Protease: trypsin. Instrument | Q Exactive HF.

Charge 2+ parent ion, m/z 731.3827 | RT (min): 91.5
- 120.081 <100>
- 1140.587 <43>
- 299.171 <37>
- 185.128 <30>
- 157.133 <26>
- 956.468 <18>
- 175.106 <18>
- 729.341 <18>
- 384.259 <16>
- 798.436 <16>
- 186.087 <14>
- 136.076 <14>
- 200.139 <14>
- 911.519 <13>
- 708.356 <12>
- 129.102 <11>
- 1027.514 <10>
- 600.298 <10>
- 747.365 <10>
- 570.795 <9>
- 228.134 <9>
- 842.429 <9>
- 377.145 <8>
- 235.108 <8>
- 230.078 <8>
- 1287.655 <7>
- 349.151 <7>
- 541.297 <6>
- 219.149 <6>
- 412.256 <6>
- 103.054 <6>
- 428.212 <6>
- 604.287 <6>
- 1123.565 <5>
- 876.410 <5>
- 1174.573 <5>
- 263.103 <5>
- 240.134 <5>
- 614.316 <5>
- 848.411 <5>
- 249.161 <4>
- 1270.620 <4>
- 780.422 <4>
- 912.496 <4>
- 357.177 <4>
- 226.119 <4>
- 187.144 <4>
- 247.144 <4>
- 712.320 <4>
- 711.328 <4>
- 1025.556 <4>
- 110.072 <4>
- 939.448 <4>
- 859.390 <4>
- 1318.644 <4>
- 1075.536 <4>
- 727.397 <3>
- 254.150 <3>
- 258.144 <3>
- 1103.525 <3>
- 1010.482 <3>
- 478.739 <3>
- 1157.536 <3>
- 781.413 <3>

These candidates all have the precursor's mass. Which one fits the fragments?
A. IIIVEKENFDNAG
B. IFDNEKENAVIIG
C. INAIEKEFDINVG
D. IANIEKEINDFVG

Select D (IANIEKEINDFVG). Matched b and y ions stand at 0 for A, 2 for B, 7 for C and 11 for D.

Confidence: 99%
Peak annotations: y_2 175.11, b_2 185.13, b_3 299.17, b_4 412.26, b_5 541.30, b_7 798.44, b_8 911.52, b_9 1025.56, b_10 1140.59, b_10++ 570.80, b_11 1287.66, b_7-H2O 780.42, b_7-NH3 781.41, b_10-NH3 1123.57, b_11-NH3 1270.62, a_2 157.13, a_4 384.26, int(AN) 186.09, int(NI-CO) 200.14, int(FV-CO) 219.15, int(NI) 228.13, int(ND) 230.08, int(DF-CO) 235.11, int(EK-H2O) 240.13, int(FV) 247.14, int(EK) 258.14, int(DF) 263.10, int(NIE) 357.18, int(NDF) 377.15, int(ANIE) 428.21, immonium F 120.08